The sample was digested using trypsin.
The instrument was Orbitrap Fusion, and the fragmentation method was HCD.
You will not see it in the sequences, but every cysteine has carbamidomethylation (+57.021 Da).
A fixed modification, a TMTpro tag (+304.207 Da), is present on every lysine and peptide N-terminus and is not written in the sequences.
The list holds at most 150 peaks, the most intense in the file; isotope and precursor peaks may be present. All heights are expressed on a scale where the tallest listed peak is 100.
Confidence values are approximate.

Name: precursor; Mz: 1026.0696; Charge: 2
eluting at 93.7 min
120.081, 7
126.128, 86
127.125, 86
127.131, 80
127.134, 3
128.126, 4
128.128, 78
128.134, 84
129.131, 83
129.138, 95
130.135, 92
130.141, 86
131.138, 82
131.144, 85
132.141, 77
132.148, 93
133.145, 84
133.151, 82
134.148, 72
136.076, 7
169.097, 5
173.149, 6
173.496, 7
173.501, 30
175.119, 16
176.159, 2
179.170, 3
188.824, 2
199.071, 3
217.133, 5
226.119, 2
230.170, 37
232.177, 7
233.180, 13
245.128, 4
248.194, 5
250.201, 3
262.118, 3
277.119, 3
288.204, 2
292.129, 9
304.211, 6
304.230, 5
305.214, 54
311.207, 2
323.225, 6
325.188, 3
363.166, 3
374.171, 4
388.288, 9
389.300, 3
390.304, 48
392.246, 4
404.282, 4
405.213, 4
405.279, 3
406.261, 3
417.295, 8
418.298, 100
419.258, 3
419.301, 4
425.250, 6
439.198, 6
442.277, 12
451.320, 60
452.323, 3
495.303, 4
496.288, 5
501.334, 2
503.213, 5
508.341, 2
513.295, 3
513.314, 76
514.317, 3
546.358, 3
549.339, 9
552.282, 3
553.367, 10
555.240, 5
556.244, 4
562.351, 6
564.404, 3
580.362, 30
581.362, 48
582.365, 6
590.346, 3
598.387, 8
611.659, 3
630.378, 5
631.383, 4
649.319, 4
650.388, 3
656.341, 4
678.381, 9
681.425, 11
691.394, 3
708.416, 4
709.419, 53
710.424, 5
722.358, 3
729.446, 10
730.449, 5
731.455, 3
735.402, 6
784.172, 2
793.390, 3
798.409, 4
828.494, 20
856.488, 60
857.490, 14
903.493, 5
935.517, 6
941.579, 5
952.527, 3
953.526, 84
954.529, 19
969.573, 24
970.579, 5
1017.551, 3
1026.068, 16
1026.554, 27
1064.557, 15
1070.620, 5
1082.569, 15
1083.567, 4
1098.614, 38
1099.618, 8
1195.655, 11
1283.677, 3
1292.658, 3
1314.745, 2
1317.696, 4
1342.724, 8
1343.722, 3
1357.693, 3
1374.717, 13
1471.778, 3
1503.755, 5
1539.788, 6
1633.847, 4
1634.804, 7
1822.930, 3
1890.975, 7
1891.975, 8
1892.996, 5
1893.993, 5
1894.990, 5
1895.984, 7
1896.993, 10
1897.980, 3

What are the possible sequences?
LYQFIEPFEEK, probability 0.99

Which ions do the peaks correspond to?
imm F at 120.08 | reporter at 126.13 | reporter at 127.13 | reporter at 127.13 | reporter at 127.13 | reporter at 128.13 | reporter at 128.13 | reporter at 128.13 | reporter at 129.13 | reporter at 129.14 | reporter at 130.14 | reporter at 130.14 | reporter at 131.14 | reporter at 131.14 | reporter at 132.14 | reporter at 132.15 | reporter at 133.15 | reporter at 133.15 | reporter at 134.15 | imm Y at 136.08 | internal-PF-CO at 217.13 | internal-PF at 245.13 | internal-FE at 277.12 | internal-YQ at 292.13 | tag ion at 305.21 | internal-EPF at 374.17 | a1 at 390.30 | b1 at 418.30 | b1 M+1 at 419.30 | internal-YQF at 439.20 | y1 at 451.32 | y1 M+1 at 452.32 | internal-EPFE at 503.21 | internal-YQFI at 552.28 | a2 at 553.37 | y2-H2O at 562.35 | y2 at 580.36 | b2 at 581.36 | b2 M+1 at 582.37 | a3 at 681.43 | y3-H2O at 691.39 | b3 at 709.42 | b3 M+1 at 710.42 | a4 at 828.49 | b4 at 856.49 | b4 M+1 at 857.49 | y5-H2O at 935.52 | a5 at 941.58 | y5 at 953.53 | y5 M+1 at 954.53 | b5 at 969.57 | b5 M+1 at 970.58 | p-NH3 2+ at 1017.55 | p 2+ at 1026.07 | y6-H2O at 1064.56 | a6 at 1070.62 | y6 at 1082.57 | y6 M+1 at 1083.57 | b6 at 1098.61 | b6 M+1 at 1099.62 | a8 at 1314.75 | b8 at 1342.72 | b8 M+1 at 1343.72 | b9 at 1471.78 | y10 at 1633.85

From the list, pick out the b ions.
b1, b2, b3, b4, b5, b6, b8 and b9.